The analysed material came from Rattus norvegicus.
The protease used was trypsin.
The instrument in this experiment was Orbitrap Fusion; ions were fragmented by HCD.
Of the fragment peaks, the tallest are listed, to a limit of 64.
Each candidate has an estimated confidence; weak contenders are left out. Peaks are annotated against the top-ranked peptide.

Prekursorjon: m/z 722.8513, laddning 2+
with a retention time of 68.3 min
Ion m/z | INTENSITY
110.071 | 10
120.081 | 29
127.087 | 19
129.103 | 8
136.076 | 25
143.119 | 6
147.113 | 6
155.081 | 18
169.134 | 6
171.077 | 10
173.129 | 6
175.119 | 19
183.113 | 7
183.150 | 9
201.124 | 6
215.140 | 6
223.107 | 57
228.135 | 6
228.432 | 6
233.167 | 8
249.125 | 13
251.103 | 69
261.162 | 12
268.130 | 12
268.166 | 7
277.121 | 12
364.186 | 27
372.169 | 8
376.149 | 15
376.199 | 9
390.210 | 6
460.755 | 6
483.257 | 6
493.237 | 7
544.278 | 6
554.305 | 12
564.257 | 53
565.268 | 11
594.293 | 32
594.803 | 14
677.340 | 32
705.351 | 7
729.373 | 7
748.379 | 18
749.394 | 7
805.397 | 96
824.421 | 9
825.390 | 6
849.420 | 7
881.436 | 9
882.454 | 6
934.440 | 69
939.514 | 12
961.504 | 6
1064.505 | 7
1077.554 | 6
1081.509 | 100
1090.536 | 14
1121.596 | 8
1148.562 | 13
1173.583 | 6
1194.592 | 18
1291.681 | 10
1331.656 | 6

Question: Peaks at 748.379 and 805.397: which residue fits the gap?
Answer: Spacing 57.018 -> glycine (G), residue mass 57.021.

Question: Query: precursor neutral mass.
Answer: A neutral mass of 1443.688 Da follows from (m/z − 1.00728) × 2.

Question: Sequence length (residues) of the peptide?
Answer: 13 residues long.

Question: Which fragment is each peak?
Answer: y1 +R = 175.119 | y3 +SN = 376.199 | y5 +GM = 564.257 | y6 +L = 677.340 | y7 +A = 748.379 | y8 +G = 805.397 | y9 +E = 934.440 | y10 +F = 1081.509 | y11 +I = 1194.592 | b2 +SY = 251.103 | b3 +I = 364.186 | b8 = 881.436 | a2 = 223.107 | internal-IF-CO = 233.167 | internal-FE-CO = 249.125 | internal-IF = 261.162 | internal-FE = 277.121 | F immonium = 120.081 | Y immonium = 136.076

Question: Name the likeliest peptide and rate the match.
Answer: SYIFEGALGMSNR
Match probability: 0.99

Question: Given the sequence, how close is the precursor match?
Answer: The theoretical m/z is 722.8481, which gives an error of +4.4 ppm.